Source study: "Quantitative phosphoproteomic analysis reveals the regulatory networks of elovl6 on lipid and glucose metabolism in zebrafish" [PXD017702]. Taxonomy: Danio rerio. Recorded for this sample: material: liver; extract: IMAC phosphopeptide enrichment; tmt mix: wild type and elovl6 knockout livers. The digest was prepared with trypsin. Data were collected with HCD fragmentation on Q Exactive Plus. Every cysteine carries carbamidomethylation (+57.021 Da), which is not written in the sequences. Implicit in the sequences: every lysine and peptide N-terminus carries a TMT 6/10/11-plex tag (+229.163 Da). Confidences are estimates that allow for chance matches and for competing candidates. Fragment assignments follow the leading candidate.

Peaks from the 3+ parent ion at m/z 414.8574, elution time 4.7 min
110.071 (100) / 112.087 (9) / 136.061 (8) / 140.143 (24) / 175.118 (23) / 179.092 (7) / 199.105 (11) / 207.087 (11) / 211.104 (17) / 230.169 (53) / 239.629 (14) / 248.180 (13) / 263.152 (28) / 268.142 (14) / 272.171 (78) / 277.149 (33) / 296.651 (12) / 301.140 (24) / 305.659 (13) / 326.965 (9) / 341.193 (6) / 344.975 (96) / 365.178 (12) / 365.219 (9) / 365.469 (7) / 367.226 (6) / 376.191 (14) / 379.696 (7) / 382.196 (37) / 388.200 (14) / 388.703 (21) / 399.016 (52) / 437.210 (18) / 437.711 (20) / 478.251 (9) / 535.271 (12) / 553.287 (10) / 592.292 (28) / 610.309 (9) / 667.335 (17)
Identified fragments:
  110.071 imm. H
  272.171 y2
  230.169 tag ion
  382.196 precursor-98^3+
  277.149 b3^2+
  592.292 y6-98
  175.118 y1
  437.210 b7-98^2+
  667.335 b5
  239.629 y4-98^2+
  268.142 b3-18^2+
  305.659 b4^2+
  365.178 y7-98^2+
  535.271 y5-98
  296.651 b4-18^2+
  553.287 b3
  610.309 b4
  478.251 y4-98
  112.087 imm. R-17
  341.193 y3-98
Match: ADHGGHS(ph)PR, probability 0.99
Molecular formula: C45[13C]4H77N17[15N]O18P; Theoretical neutral mass: 1241.5505 Da; Mass error: -0.1 ppm; Bond coverage: 5 of 8; Protein: Protein SCAF11 isoform X1 (scaf11, A0AC58J8U3); Protein positions: 844-852; Organism: Danio rerio; Observed mass: 1241.550 Da; Order not fixed by the main ion series: A1-H3, H6-S7